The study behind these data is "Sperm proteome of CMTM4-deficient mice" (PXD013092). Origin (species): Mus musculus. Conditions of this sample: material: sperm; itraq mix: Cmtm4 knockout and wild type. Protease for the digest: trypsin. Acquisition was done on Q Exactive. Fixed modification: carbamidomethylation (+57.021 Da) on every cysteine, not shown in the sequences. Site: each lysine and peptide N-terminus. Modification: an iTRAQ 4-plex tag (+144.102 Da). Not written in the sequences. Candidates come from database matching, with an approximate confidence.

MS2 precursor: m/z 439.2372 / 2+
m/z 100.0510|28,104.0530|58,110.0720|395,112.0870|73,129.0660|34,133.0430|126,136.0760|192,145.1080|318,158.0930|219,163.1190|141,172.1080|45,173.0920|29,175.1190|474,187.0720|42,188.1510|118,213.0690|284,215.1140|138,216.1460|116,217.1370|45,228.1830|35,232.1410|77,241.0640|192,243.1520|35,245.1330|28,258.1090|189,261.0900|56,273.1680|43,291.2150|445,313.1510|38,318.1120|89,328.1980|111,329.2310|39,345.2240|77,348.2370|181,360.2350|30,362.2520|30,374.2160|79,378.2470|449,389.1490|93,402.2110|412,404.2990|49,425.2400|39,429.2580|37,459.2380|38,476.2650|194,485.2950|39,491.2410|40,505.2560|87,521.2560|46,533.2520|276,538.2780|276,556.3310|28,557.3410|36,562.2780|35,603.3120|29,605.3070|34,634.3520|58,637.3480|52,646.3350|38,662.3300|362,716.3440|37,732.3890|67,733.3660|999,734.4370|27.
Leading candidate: AGEMLGR
Posterior probability: 0.99
Modifications: only the fixed ones | Molecular formula: C33[13C]3H64N11[15N]O11S | Calculated mass: 876.4609 Da | Cleavages seen: 6 of 6 | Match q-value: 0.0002 | Protein: N-acetyl-D-glucosamine kinase (Nagk, Q9QZ08) | Location: 238-244 | Species: Mus musculus | Observed mass: 876.460 Da | Stretches of unproven order: none
Peak annotations: 175.1190 [y1] | 402.2110 [b3] | 662.3300 [y6] | 145.1080 [cleaved tag] | 533.2520 [b4] | 158.0930 [y1-NH3] | 476.2650 [y4] | 215.1140 [y2-NH3] | 188.1510 [a1] | 216.1460 [b1] | 328.1980 [y3-NH3] | 318.1120 [int(GEM)] | 505.2560 [a4] | 374.2160 [a3] | 232.1410 [y2] | 345.2240 [y3] | 112.0870 [R-NH3 immonium] | 104.0530 [M immonium] | 273.1680 [b2] | 646.3350 [b5] | 459.2380 [y4-NH3] | 605.3070 [y5]